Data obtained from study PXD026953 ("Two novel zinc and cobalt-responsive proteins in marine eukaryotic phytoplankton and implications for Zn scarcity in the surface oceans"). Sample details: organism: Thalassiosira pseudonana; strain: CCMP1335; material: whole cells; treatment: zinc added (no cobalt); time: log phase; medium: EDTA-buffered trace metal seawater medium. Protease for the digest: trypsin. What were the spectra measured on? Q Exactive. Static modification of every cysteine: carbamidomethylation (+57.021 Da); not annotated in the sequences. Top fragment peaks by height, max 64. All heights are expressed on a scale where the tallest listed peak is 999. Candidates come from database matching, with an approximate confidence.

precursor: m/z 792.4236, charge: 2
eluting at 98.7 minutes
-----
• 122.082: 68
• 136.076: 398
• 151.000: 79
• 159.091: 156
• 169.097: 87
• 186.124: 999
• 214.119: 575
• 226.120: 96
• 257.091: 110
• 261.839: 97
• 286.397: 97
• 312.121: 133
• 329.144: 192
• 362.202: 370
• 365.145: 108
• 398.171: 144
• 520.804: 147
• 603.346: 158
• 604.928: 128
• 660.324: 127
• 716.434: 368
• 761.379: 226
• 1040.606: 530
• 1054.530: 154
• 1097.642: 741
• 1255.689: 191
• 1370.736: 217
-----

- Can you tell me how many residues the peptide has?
  The peptide has 15 residues.

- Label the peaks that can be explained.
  {"362.202": "y(3)", "603.346": "y(5)", "716.434": "y(6)", "1040.606": "y(9)", "520.804": "y(9)++", "1097.642": "y(10)", "1255.689": "y(12)", "1370.736": "y(13)", "214.119": "b(2)", "329.144": "b(3)", "312.121": "b(3)-NH3", "398.171": "b(4)-H2O", "186.124": "a(2)", "226.120": "int. PQ"}

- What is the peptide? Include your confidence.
  1) NVDSAGPQVLQINTK, 0.99

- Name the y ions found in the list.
  y3, y5, y6, y9, y10, y12 and y13.

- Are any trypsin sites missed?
  No.

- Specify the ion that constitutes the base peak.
  Identity of m/z 186.124: a(2) - the first 2 residues (NV), charge 1+, minus CO.